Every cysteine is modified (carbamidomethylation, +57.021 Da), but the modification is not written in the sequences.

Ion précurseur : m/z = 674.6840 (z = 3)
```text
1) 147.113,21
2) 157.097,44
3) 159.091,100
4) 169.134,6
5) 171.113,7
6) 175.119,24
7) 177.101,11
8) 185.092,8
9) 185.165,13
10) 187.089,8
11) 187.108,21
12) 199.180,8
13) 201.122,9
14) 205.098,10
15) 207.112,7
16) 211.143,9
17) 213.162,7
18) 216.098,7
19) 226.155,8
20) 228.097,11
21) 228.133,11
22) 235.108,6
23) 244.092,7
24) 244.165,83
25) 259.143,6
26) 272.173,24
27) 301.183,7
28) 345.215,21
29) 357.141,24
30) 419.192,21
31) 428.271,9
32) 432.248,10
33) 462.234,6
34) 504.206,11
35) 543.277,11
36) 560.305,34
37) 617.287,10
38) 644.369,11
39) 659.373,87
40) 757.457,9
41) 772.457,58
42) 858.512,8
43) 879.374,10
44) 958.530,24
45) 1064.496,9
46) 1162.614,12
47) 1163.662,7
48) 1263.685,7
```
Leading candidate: GVVGFDPSTGFWLVQSTPK
Chance of being right: 99%
Modified residues: none | Precursor error: +2.1 ppm | Explained intensity: 70% | Bonds covered: 11 of 18 | Observed mass: 2021.030 Da
What each peak is:
| m/z | ion |
|---|---|
| 147.113 | y_1 |
| 244.165 | y_2 |
| 345.215 | y_3 |
| 432.248 | y_4 |
| 560.305 | y_5 |
| 659.373 | y_6 |
| 772.457 | y_7 |
| 958.530 | y_8 |
| 1162.614 | y_10 |
| 1263.685 | y_11 |
| 157.097 | b_2 |
| 1064.496 | b_11 |
| 226.155 | y_2-H2O |
| 543.277 | y_5-NH3 |
| 177.101 | internal GF-CO |
| 185.092 | internal PS |
| 185.165 | internal LV-CO |
| 205.098 | internal GF |
| 213.162 | internal LV |
| 216.098 | internal QS |
| 228.133 | internal VQ |
| 419.192 | internal VGFD |
| 159.091 | Imm-W |

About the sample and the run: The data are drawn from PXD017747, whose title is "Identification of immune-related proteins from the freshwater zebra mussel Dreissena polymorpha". Source species: Dreissena polymorpha. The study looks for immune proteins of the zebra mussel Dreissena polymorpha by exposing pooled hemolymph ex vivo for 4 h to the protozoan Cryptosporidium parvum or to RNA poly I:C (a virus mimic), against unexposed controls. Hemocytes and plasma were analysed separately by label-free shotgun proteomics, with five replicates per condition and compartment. Proteins were subjected to digestion with trypsin. The peptides were measured on Q Exactive HF.